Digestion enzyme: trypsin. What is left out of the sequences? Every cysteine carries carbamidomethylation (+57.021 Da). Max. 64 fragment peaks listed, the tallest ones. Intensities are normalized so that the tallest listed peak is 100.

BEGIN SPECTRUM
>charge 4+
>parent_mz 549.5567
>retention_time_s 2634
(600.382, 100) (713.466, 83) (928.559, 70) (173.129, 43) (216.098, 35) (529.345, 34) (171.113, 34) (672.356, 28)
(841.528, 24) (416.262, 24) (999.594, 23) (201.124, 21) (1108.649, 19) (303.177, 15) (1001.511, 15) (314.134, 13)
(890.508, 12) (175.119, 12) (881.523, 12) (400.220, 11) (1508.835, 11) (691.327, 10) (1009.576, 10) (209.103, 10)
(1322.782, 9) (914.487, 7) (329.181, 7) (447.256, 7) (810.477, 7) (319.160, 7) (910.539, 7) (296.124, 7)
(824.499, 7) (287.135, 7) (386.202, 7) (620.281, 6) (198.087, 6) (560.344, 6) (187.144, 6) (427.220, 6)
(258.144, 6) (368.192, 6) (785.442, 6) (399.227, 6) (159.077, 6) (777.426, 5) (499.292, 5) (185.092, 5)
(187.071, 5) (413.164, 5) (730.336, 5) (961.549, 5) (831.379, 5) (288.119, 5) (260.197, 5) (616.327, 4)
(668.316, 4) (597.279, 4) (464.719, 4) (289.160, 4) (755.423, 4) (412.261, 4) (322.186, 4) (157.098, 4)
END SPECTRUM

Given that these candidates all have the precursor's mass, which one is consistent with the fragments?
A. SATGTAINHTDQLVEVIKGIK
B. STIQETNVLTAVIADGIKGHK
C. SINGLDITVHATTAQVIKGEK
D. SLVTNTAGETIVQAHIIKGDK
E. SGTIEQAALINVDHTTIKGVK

D - SLVTNTAGETIVQAHIIKGDK.

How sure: 99%
Peak labels: 173.13: a2, 201.12: b2, 1108.65: y10, 881.52: y8, 1508.84: y14, 1009.58: y9, 1322.78: y12, 447.26: y4, 810.48: y7, 319.16: y3, 560.34: y5, 616.33: b6
Probably mixed in: VASQLALLQR, 2+, precursor 549.83. Ions: 171.11: b2, 175.12: y1, 258.14: b3, 303.18: y2, 386.20: b4, 416.26: y3, 529.35: y4, 600.38: y5, 713.47: y6, 841.53: y7, 928.56: y8, 999.59: y9